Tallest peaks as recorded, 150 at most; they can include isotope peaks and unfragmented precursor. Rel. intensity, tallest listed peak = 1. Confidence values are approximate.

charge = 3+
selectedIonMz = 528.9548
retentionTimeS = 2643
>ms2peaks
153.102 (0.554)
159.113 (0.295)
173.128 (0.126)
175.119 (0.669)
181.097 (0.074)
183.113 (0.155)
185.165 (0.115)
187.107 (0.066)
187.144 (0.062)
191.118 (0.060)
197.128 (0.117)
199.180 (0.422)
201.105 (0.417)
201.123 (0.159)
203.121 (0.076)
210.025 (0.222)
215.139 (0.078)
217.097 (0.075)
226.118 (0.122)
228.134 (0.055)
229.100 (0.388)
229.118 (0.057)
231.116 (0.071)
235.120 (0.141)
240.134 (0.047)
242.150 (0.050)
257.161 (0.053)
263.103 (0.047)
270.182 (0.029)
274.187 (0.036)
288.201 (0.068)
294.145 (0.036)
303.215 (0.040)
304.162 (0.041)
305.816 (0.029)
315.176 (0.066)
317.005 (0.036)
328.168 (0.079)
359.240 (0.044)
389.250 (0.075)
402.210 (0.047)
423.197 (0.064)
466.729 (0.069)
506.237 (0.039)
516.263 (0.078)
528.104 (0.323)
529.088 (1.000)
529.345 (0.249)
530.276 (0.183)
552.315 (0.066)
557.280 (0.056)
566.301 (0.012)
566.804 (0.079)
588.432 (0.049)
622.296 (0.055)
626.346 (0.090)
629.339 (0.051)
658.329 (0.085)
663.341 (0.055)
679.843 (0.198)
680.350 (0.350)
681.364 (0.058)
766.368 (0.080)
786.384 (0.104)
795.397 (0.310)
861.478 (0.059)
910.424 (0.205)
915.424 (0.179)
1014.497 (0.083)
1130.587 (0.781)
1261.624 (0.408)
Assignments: y1 at 175.119, y3++ at 181.097, a2 at 199.180, y2 at 304.162, internal TGR at 315.176, internal PMV at 328.168, y7++ at 402.210, y8++ at 466.729, y9++ at 516.263, y5-NH3 at 557.280, y6-NH3 at 658.329, y12++ at 679.843, y7-NH3 at 786.384, y8-NH3 at 915.424, y9-NH3 at 1014.497, y10 at 1130.587, y11 at 1261.624
Interpretation: LIPMVVEQTGRGER [firm, 99%]
Mods: none | Chemical formula: C67H117N21O21S | Monoisotopic mass: 1583.8454 Da | Precursor mass error: -1.8 ppm | Intensity explained: 32% | Cleavages seen: 9 of 13 | Cleavage: one end was not made by the enzyme | Order not shown by the fragments: Q8-R11

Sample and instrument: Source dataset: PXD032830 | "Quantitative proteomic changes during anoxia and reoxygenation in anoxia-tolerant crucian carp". Recorded for this sample: organism: Carassius carassius. The enzyme used for digestion was trypsin. The peptides were measured on Q Exactive.